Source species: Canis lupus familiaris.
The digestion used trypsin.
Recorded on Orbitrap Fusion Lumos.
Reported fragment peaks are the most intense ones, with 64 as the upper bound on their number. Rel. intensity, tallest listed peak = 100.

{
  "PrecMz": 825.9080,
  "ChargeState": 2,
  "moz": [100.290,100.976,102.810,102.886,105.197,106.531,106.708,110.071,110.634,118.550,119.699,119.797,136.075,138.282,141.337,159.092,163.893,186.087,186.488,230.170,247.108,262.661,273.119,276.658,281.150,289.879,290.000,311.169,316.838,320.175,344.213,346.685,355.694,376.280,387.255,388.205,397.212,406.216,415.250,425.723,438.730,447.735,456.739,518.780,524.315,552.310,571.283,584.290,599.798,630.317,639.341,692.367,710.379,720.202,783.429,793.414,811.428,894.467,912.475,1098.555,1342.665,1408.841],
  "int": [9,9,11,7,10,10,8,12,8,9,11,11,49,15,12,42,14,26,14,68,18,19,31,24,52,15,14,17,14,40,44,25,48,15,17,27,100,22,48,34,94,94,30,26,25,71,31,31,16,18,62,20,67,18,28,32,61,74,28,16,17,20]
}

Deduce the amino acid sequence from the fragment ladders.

The neutral mass calculated from the precursor m/z 825.9080 and charge 2+ is 1649.801 Da.

b ladder (N-terminus first), start = proton (1.007):
b1 344.213: +343.206 = N with the terminal +229.16
b2 415.250: +71.037 = A
b3 552.310: +137.060 = H
b4 639.341: +87.031 = S
b5 710.379: +71.038 = A
b6 811.428: +101.049 = T
b7 912.475: +101.047 = T
b8 1098.555: +186.080 = W
Going from the last b ion to the whole peptide (MH+ minus water): 534.24 = an unresolved gap

These steps get as far as (+229.16)-NAHSATTW<gap 534.24>, leaving the gaps open.

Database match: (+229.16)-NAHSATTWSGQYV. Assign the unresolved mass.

534.24 Da is SGQYV, whose residues add up to 534.244.
Calculated mass 1649.800 Da; observed 1649.801 Da.

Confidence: very strong
Interpreted peaks:
110.07	imm. H
136.08	imm. Y
159.09	imm. W
186.09	int. GQ
230.17	tag ion
273.12	int. SGQ
281.15	y2
344.21	b1
387.26	a2
397.21	b6-H2O++
406.22	b6++
415.25	b2
447.74	b7-H2O++
456.74	b7++
524.32	a3
552.31	b3
584.29	b9-H2O++
639.34	b4
692.37	b5-H2O
710.38	b5
783.43	a6
793.41	b6-H2O
811.43	b6
894.47	b7-H2O
912.48	b7
1098.56	b8